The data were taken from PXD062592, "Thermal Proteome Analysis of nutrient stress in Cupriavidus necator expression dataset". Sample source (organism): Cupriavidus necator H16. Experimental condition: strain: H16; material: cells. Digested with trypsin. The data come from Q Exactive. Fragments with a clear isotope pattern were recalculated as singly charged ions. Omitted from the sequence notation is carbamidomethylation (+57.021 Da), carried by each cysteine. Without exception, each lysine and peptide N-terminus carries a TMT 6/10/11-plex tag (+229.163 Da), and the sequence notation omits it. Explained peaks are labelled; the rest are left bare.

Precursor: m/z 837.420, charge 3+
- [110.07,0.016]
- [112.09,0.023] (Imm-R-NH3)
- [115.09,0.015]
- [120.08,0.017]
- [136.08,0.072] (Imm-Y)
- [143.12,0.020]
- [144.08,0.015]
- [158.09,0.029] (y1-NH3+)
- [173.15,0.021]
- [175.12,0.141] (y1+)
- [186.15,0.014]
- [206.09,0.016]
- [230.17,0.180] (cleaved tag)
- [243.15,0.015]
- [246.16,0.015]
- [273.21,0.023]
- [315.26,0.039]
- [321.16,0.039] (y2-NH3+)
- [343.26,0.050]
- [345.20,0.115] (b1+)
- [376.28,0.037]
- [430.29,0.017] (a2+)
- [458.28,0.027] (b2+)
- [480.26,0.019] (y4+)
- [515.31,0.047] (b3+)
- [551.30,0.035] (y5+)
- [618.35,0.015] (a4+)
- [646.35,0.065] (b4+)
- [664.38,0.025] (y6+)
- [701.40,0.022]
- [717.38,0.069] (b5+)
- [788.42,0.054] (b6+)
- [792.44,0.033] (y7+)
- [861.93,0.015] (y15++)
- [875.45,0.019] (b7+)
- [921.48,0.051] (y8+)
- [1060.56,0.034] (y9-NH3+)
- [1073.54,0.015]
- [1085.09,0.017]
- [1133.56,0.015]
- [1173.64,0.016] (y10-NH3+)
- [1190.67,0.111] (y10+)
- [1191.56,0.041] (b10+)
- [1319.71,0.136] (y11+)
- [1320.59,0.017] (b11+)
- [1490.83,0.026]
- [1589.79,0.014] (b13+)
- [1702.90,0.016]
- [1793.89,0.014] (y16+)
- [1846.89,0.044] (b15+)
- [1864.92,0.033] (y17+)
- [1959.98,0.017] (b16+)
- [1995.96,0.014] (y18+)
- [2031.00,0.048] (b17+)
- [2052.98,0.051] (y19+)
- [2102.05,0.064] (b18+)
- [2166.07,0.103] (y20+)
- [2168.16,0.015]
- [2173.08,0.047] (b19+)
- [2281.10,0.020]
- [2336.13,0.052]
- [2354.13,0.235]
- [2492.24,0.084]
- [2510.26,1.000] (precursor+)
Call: DLGMAASSNDELREQLAAAYR (near certain)
Mods: only the fixed ones
Monoisotopic mass: 2509.2434 Da
Protein's organism: Cupriavidus necator
Neutral mass: 2509.238 Da
Order not fixed by the main ion series: S8-D10, L12-R13